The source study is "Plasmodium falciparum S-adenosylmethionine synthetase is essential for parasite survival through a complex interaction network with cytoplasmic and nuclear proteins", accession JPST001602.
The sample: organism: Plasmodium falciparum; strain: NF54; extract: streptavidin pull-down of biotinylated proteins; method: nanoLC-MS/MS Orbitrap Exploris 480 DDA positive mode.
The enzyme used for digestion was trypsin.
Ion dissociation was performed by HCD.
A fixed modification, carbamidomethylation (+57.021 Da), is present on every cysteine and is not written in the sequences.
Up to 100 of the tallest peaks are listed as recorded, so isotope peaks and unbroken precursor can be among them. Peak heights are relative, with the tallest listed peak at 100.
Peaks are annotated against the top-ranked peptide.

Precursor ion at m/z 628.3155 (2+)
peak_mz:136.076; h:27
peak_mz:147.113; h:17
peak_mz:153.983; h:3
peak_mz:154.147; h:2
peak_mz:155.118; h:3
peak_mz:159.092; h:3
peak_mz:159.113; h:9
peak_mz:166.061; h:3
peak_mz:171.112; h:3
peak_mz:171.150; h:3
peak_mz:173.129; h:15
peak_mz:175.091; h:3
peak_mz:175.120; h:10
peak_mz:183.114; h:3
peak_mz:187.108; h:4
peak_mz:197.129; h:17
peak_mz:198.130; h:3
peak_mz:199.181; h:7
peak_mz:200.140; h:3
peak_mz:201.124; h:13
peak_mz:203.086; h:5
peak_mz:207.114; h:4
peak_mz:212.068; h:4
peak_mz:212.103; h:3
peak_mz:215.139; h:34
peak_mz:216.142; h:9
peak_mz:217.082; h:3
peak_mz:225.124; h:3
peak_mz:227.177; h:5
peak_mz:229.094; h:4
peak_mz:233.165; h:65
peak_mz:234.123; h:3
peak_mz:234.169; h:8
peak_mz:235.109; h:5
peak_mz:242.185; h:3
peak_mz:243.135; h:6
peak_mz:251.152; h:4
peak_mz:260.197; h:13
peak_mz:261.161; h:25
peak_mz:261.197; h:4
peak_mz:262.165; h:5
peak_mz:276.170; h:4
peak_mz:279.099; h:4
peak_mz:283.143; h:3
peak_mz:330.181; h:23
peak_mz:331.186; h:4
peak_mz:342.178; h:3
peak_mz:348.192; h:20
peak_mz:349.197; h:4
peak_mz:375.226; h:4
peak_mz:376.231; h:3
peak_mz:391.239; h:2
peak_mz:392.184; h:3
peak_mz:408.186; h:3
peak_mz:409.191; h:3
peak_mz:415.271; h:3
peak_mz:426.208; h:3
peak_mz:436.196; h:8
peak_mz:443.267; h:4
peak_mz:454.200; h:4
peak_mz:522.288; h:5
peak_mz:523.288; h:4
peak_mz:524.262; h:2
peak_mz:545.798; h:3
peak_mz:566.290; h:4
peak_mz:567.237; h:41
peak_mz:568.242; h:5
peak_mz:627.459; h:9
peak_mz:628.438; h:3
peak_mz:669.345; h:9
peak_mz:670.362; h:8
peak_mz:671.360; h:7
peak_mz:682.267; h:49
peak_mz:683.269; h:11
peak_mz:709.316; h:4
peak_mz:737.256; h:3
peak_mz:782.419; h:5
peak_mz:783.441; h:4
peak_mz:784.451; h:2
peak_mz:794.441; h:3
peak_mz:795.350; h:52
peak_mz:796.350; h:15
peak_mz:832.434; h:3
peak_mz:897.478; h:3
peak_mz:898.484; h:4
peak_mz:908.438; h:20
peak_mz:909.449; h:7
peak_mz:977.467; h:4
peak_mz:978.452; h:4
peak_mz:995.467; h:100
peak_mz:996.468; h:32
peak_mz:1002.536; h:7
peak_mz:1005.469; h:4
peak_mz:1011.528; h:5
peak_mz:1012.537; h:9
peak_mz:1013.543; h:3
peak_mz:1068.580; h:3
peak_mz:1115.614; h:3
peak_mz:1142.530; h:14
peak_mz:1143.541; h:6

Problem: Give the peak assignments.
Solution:
173.129	int SL-28
175.120	y1
183.114	int SL-18
199.181	int LL-28
201.124	int SL
207.114	int FS-28
227.177	int LL
233.165	a2
234.169	a2 iso1
235.109	int FS
261.161	b2
262.165	b2 iso1
276.170	y2
330.181	b3-18
331.186	b3-18 iso1
348.192	b3
349.197	b3 iso1
436.196	y3
443.267	b4-18
567.237	y4
568.242	y4 iso1
682.267	y5
683.269	y5 iso1
795.350	y6
796.350	y6 iso1
908.438	y7
909.449	y7 iso1
977.467	y8-18
978.452	y8-17
995.467	y8
996.468	y8 iso1
1142.530	y9
1143.541	y9 iso1

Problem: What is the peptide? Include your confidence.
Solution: LFSLLDMCTR
ID confidence: high

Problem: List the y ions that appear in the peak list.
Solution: y1, y2, y3, y4, y5, y6, y7, y8 and y9.

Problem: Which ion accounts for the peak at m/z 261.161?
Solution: It is b2 at m/z 261.161: the first 2 residues (LF), charge 1+.

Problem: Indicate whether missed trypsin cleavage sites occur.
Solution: None were missed.